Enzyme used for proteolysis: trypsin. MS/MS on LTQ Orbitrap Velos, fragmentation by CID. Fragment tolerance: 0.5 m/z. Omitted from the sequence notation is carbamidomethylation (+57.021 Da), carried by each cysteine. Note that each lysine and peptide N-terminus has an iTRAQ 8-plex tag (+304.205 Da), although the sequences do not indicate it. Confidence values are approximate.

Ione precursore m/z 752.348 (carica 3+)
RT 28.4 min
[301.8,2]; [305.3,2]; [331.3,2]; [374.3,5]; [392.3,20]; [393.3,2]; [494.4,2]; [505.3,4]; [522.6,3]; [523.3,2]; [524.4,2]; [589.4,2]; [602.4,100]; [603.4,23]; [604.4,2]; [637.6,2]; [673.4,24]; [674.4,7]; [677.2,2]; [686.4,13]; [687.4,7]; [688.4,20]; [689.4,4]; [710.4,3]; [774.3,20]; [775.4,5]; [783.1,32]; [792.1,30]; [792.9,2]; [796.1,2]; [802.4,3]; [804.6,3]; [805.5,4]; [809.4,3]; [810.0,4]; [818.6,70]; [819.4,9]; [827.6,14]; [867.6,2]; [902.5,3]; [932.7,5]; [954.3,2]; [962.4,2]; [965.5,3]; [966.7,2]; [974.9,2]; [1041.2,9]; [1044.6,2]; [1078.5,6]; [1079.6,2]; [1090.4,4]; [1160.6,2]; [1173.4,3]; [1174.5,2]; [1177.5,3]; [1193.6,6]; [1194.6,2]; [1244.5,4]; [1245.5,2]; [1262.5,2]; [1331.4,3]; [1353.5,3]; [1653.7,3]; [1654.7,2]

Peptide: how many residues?
18 amino acid residues.

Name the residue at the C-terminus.
Arginine, R.

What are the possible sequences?
SPSNDCLDCQTAPSSGVR 99%

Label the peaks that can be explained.
331.3 y3; 505.3 y5; 602.4 y6; 301.8 y6^2; 673.4 y7; 902.5 y9; 1177.5 y11; 932.7 y17^2; 392.3 b1; 805.5 b5; 965.5 b6; 1078.5 b7; 1193.6 b8; 1353.5 b9; 792.1 b11^2; 1653.7 b12; 827.6 b12^2; 1041.2 b17^2; 818.6 b12-H2O^2; 774.3 y8 or y14-H2O^2; 783.1 b11-H2O^2 or y14^2; 393.3 b1+i; 603.4 y6+i; 674.4 y7+i; 1079.6 b7+i; 1194.6 b8+i; 1654.7 b12+i